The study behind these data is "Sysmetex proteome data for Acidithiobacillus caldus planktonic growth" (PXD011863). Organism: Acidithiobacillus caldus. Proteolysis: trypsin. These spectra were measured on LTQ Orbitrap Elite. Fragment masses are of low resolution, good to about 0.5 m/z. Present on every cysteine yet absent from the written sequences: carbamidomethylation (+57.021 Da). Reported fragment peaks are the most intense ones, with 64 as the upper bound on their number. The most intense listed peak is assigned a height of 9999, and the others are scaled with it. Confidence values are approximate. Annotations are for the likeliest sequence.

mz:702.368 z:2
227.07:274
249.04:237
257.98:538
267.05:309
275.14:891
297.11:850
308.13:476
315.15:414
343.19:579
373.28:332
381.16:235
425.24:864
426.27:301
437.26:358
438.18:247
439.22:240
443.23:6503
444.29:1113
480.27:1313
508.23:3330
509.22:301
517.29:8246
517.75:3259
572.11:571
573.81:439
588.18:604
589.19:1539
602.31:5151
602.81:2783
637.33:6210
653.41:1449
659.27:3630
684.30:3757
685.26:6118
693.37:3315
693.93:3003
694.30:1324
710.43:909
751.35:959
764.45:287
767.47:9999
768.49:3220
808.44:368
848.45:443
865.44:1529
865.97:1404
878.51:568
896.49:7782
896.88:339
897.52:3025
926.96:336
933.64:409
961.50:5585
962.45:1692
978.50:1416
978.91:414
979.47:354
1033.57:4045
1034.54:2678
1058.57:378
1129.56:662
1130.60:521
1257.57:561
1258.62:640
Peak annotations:
  275.14 y_3
  443.23 y_5
  653.41 y_7
  710.43 y_8
  767.47 y_9
  896.49 y_10
  1033.57 y_11
  517.29 y_11²⁺
  573.81 y_12²⁺
  602.31 y_13²⁺
  257.98 b_3
  508.23 b_5
  637.33 b_6
  751.35 b_8
  848.45 b_9
  961.50 b_10
  1058.57 b_11
  1129.56 b_12
  1257.57 b_14
  425.24 y_5-H2O
  878.51 y_10-H2O
  343.19 a_4
  480.27 a_5
  693.37 parent-H2O²⁺
  444.29 y_5 13C
  509.22 b_5 13C
  768.49 y_9 13C
  962.45 b_10 13C
  1034.54 y_11 13C
  1130.60 b_12 13C
Leading candidate: AEGIHEGGPLPAGAK
Chance of being right: 99%
Chemical formula: C61H98N18O20
Intensity explained: 66%
Cleavages seen: 12 of 14
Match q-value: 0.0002
Protein: Phospholipid-binding protein (BAE27_00820, A0A1E7YT17)
Precursor neutral mass: 1402.721 Da
Stretches of unproven order: A1-E2, G13-A14